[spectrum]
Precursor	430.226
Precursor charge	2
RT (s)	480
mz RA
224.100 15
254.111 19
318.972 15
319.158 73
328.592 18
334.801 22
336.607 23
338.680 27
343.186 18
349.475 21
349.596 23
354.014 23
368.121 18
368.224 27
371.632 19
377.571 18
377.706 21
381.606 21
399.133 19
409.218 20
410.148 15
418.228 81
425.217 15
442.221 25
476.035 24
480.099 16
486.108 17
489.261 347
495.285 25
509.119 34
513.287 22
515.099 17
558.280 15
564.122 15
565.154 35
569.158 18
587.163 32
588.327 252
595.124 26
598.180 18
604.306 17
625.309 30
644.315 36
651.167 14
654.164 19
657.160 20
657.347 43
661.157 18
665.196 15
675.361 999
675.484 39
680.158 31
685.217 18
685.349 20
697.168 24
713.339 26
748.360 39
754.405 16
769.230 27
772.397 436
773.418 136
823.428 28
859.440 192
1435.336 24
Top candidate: SPSVAVGDK
Estimated probability: 99%
Also possible: n/a
Calculated monoisotopic mass: 858.4447 Da
Intensity explained: 56%
Protein: 20 kDa chaperonin, chloroplastic (PDIGIT_LOCUS1107, A0A9W4XGW3)
Residues: 63-71
Residues the ladder does not order: S1-P2, G7-D8
Marked peaks:
b3-H2O	254.111
y3	319.158
y8-H2O^2+	377.706
y4	418.228
b5	442.221
y5	489.261
y6	588.327
y7-H2O	657.347
y7	675.361
a8	685.349
b8	713.339
y8-H2O	754.405
p	859.440

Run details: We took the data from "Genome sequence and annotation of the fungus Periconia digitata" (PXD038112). Taxonomy: Periconia digitata. The sample: strain: Y3 (CNCM I-4278); material: mycelium. Proteins were digested with trypsin. Instrument for these spectra: timsTOF Pro.